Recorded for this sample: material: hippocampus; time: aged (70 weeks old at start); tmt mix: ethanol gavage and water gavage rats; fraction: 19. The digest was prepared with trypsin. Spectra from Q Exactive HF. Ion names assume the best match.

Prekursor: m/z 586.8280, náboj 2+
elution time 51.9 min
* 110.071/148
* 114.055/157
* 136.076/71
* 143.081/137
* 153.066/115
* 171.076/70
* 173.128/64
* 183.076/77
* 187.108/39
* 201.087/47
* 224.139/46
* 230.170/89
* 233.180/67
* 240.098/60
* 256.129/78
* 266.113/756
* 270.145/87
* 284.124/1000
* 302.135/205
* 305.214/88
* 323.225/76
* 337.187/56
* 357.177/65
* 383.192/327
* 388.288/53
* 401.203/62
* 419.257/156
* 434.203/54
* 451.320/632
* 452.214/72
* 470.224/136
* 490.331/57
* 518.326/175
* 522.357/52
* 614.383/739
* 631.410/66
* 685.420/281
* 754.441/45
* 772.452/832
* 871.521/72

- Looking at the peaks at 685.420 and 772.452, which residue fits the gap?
  A difference of 87.032 is observed; it matches serine (S), residue mass 87.032.

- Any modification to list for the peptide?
  Yes. Mods: acetylation on the N-terminus and a TMTpro tag on K8.

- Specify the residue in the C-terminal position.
  The residue is lysine (K).

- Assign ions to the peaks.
  284.124 b3-H2O | 772.452 y4 | 614.383 y2 | 451.320 y1 | 383.192 b4-H2O | 685.420 y3 | 302.135 b3 | 114.055 b1 | 470.224 b5-H2O | 305.214 tag ion | 183.076 b2-H2O | 871.521 y5 | 136.076 immonium Y | 401.203 b4 | 201.087 b2 | 754.441 y4-H2O | 187.108 internal VS

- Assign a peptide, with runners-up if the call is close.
  (ac)-ASTVSAYK(tmtpro)
Estimated probability: 0.99

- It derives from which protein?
  Stathmin-3 (Stmn3, Q9JHU6), residues 2 to 9.

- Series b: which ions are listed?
  b1, b2, b3 and b4.

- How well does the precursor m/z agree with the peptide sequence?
  By calculation the m/z is 586.8277, which means an error of +0.4 ppm.